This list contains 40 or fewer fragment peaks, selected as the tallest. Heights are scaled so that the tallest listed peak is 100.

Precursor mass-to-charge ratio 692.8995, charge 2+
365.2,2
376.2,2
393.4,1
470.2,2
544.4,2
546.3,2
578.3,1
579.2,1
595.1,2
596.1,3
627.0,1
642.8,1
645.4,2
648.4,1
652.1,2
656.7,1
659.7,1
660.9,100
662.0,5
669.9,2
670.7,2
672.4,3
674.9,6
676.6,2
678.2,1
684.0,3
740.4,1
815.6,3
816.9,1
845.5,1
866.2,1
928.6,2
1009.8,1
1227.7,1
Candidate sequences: {"(tmt)-YM(ox)AEVK(ac)K(tmt)": "good"}
Elemental formula: C57[13C]8H107N11[15N]2O17S
Calculated mass: 1383.7838 Da
Precursor mass error: +0.5 ppm
Bonds covered: 3 of 6
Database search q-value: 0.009
Neutral mass: 1383.784 Da
Stretches of unproven order: Y1-E4
Annotation: 376.2 = y_1, 546.3 = y_2, 645.4 = y_3, 684.0 = parent-18^2

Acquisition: Sample: Homo sapiens. Cell lysates digested, acetyl-lysine peptides enriched with an antibody, TMT-10plex labelled with a pooled bridge channel, analysed by LC-MS/MS on an Orbitrap Fusion. Sample conditions: material: cells; health: high grade serous ovarian cancer; extract: acetyl-lysine peptide enrichment (acetylome); multiplexed conditions: cell line pairs (platinum-sensitive and resistant), carboplatin 8 h, 24 h or vehicle, plus bridge channel. Proteins were cut into peptides with trypsin. Acquired on Orbitrap Fusion with CID. Fragment m/z values are accurate only to about 0.5.